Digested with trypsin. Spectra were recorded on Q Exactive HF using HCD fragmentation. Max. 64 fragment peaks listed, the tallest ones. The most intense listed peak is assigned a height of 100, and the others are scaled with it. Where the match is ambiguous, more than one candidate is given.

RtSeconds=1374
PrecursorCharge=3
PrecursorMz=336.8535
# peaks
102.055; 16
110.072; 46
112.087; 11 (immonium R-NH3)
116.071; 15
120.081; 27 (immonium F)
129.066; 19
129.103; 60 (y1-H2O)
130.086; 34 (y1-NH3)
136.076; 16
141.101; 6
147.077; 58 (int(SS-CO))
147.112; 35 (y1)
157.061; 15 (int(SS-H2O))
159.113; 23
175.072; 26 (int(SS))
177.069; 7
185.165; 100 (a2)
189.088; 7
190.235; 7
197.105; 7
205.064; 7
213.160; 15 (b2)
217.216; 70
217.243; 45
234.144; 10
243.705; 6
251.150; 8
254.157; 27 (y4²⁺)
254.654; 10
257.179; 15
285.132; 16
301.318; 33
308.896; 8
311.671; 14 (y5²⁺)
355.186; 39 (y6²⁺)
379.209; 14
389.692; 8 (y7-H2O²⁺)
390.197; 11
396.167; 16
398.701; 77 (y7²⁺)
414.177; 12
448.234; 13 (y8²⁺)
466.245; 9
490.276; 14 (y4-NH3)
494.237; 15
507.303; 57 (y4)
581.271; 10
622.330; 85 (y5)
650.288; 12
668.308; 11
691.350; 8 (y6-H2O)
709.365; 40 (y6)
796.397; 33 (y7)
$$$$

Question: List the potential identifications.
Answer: LVSSDGRFK (almost certain)

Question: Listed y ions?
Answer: y1, y4, y5, y6, y7 and y8.

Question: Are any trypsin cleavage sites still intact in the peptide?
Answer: The sequence shows 1: after R7.